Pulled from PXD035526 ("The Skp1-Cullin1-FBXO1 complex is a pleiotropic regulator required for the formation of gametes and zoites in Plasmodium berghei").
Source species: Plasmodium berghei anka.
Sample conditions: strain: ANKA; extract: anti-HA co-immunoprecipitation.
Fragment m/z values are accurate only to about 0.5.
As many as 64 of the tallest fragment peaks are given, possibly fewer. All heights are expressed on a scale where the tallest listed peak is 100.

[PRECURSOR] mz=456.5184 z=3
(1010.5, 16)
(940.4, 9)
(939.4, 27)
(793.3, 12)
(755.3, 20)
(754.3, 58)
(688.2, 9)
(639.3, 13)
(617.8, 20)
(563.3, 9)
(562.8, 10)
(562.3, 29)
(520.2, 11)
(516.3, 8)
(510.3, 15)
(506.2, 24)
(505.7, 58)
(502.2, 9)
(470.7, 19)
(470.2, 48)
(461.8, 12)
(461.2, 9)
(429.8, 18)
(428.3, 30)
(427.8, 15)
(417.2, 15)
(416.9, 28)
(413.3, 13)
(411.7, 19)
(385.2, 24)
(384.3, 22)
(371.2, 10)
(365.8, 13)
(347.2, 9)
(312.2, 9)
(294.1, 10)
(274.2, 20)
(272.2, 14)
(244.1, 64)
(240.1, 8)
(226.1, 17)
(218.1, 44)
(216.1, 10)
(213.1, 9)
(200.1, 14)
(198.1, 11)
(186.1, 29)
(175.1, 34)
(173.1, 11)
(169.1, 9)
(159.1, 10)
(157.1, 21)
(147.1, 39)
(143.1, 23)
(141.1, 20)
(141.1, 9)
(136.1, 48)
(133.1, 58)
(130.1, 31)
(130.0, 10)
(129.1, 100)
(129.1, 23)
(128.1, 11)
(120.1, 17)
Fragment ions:
- 147.1: y1
- 371.2: y3
- 186.1: y3²⁺
- 506.2: y8²⁺
- 244.1: b2
- 639.3: b5
- 754.3: b6
- 129.1: y1-H2O
- 226.1: b2-H2O
- 562.3: b10-H3PO4²⁺
- 216.1: a2 or y2-H2O
- 755.3: b6+i
Top hit: KDLDS(ph)DQ(deam)NHSK - weak, 50% / KDLDS(ph)DQN(deam)HSK - weak, 45%
Neutral mass: 1366.533 Da